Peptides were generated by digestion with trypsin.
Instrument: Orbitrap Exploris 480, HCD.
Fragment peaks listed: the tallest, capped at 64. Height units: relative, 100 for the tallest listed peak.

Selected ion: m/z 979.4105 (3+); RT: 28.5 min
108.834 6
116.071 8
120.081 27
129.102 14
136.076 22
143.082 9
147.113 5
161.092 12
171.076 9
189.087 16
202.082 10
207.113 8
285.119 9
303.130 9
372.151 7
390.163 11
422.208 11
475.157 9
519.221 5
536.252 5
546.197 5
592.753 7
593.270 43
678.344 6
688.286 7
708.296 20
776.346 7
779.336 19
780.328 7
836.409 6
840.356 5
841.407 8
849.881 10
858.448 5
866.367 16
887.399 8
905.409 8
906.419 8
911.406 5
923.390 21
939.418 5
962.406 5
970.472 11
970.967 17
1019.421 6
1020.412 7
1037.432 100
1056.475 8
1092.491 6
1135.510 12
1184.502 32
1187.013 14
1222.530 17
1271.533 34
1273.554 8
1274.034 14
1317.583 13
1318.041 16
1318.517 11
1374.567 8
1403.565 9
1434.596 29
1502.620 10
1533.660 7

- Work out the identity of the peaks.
  1037.432 y12; 593.270 y6; 1271.533 y14; 1184.502 y13; 1434.596 y15; 120.081 imm(F); 136.076 imm(Y); 923.390 y10; 708.296 y7; 779.336 y8; 1222.530 y25++; 189.087 b2; 866.367 y9; 1187.013 y24++; 1274.034 y26++; 129.102 y1-H2O; 161.092 a2; 1135.510 y23++; 422.208 y4; 390.163 b4; 202.082 int(NS); 1502.620 b15; 303.130 b3; 285.119 b3-H2O; 171.076 b2-H2O; 1403.565 b14; 475.157 b5-H2O; 1374.567 y28++; 1056.475 y21++; 372.151 b4-H2O; 1020.412 y12-NH3; 592.753 y13++; 1533.660 y16; 1019.421 y12-H2O; 536.252 y5; 546.197 b6-H2O; 962.406 y11-H2O; 519.221 y12++; 147.113 y1

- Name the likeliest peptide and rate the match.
  STNSCACSASTDKFVYSFGGGSADGNGSMK, secure, 99%